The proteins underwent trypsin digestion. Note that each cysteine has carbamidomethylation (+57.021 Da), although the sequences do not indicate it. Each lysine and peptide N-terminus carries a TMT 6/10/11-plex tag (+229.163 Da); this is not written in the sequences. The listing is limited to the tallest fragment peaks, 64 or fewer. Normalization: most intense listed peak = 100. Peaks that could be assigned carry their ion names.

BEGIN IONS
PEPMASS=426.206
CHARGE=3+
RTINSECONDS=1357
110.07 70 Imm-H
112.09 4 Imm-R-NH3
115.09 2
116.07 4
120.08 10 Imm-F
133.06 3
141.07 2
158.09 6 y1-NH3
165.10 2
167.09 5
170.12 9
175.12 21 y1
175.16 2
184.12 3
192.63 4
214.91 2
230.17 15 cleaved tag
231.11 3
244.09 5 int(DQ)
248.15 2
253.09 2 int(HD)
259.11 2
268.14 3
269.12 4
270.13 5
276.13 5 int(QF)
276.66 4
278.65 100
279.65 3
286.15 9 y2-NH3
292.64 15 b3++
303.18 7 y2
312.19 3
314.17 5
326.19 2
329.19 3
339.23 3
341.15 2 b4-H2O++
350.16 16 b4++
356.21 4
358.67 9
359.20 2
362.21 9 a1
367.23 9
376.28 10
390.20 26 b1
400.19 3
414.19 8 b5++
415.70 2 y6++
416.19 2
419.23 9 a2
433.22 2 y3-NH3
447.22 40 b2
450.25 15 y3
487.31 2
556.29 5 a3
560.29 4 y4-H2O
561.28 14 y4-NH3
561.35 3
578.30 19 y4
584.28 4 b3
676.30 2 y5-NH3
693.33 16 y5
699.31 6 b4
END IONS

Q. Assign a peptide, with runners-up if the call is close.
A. CGHDQFQR
Assignment confidence: almost certain, 99%
Alternatives: none found

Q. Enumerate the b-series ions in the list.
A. b1, b2, b3, b4 and b5.

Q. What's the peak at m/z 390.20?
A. Peak at m/z 390.20, assigned b1: the first residue (C), charge 1+.